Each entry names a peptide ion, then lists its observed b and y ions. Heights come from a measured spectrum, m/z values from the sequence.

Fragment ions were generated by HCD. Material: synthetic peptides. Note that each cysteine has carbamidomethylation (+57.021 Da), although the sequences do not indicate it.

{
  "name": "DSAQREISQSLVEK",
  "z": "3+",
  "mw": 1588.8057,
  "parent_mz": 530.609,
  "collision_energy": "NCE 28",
  "mzs": [147.113,203.066,274.103,276.155,279.635,344.156,352.203,375.224,395.719,400.698,402.162,444.215,488.308,551.760,558.263,575.340,594.833,658.862,687.306,694.381,703.398,737.897,790.430,800.390,887.422,903.515],
  "intensities": [0.130,0.280,0.010,0.110,0.020,0.160,0.030,0.120,0.080,0.040,0.010,0.050,0.090,0.020,0.030,0.370,0.180,0.400,0.310,1.000,0.180,0.080,0.480,0.140,0.050,0.030],
  "label": ["y1","b2","b3","y2","b5++","b6++","y6++","y3","y7++","b7++","b4","b8++","y4","b10++","b5","y5","y10++","y11++","b6","y12++","y6","y13++","y7","b7","b8","y8"]
}

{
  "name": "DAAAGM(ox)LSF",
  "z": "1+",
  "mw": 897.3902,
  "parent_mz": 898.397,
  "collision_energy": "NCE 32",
  "mzs": [166.086,187.071,253.118,258.108,329.146,366.202,386.167,513.238,533.202,570.259,646.286,712.333,733.319],
  "intensities": [0.080,0.320,0.150,0.770,0.240,0.160,1.000,0.080,0.850,0.040,0.160,0.020,0.060],
  "label": ["y1","b2","y2","b3","b4","y3","b5","y4","b6","y5","b7","y7","b8"]
}

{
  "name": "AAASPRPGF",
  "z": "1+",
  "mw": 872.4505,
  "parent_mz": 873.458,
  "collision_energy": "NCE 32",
  "mzs": [143.081,214.119,301.151,320.160,554.305,573.314,660.346,708.379],
  "intensities": [0.040,0.110,0.150,1.000,0.940,0.410,0.090,0.080],
  "label": ["b2","b3","b4","y3","b6","y5","y6","b8"]
}

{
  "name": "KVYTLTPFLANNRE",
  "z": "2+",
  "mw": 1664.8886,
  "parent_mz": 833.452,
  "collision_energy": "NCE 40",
  "mzs": [148.060,228.171,304.162,391.234,418.204,480.749,492.282,532.247,603.284,605.366,716.369,863.437,960.490,1061.537,1174.621,1275.669,1438.733,1537.801],
  "intensities": [0.032,0.085,0.064,0.074,0.085,0.021,0.053,0.064,0.149,0.021,0.117,0.096,1.000,0.287,0.181,0.160,0.117,0.021],
  "label": ["y1","b2","y2","b3","y3","y8++","b4","y4","y5","b5","y6","y7","y8","y9","y10","y11","y12","y13"]
}

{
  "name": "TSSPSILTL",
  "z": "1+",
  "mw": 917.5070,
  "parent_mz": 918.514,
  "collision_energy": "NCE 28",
  "mzs": [233.150,276.119,346.234,373.172,459.318,460.204,573.288,643.403,686.372,730.435,787.420],
  "intensities": [0.090,0.040,0.050,0.040,0.040,0.210,0.550,1.000,0.430,0.200,0.180],
  "label": ["y2","b3","y3","b4","y4","b5","b6","y6","b7","y7","b8"]
}